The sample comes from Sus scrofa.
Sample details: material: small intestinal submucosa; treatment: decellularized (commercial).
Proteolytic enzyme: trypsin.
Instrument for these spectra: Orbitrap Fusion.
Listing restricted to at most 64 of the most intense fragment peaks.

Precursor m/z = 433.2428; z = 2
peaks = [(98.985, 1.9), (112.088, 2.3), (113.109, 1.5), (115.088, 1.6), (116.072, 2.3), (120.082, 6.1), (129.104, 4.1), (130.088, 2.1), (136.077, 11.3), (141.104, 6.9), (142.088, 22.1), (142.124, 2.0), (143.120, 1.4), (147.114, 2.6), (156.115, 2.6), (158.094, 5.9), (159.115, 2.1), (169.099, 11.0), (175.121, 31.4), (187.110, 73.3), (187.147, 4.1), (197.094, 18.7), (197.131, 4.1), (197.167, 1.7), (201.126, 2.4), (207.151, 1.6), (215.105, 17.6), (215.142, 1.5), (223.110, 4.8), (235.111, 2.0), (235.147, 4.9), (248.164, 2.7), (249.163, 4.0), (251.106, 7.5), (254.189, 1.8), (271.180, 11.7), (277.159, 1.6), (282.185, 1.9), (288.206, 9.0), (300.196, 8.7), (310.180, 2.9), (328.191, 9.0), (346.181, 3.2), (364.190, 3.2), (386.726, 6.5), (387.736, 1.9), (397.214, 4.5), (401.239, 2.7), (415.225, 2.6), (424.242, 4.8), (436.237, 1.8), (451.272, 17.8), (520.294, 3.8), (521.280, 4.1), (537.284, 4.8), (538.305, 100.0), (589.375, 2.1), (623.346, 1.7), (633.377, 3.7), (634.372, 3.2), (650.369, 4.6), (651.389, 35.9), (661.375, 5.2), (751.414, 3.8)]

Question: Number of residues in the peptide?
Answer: Number of residues: 7.

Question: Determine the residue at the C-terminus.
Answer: It is arginine (R).

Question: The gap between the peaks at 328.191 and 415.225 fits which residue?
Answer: The distance between the peaks is 87.034, which fits the residue mass of serine (S), 87.032.

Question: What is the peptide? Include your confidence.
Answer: (+27.99)-LSVSYLR, 0.90

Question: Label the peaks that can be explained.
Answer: 538.305 is y4, 187.110 is int SV, 175.121 is y1, 142.088 is b1, 451.272 is y3, 271.180 is y2-NH3, 136.077 is imm(Y), 169.099 is int SV-H2O, 288.206 is y2, 328.191 is b3, 300.196 is a3, 251.106 is int SY, 158.094 is y1-NH3, 223.110 is int SY-CO, 424.242 is precursor-H2O 2+, 397.214 is b4-H2O, 521.280 is y4-NH3, 249.163 is int YL-CO, 520.294 is y4-H2O, 364.190 is int SYL, 346.181 is int SYL-H2O, 310.180 is b3-H2O, 415.225 is b4, 201.126 is a2, 112.088 is imm(R-NH3), 159.115 is int SV-CO, 277.159 is int YL

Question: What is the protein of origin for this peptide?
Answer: Aryl hydrocarbon receptor (AHR, A0A8D1QSJ6), residues 72 to 78; it is shared, with other genes numbering 8.

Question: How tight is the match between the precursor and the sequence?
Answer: m/z calculated: 433.2425. Resulting error: +0.6 ppm.

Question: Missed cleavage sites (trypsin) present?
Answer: No.

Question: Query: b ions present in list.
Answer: b1, b3 and b4.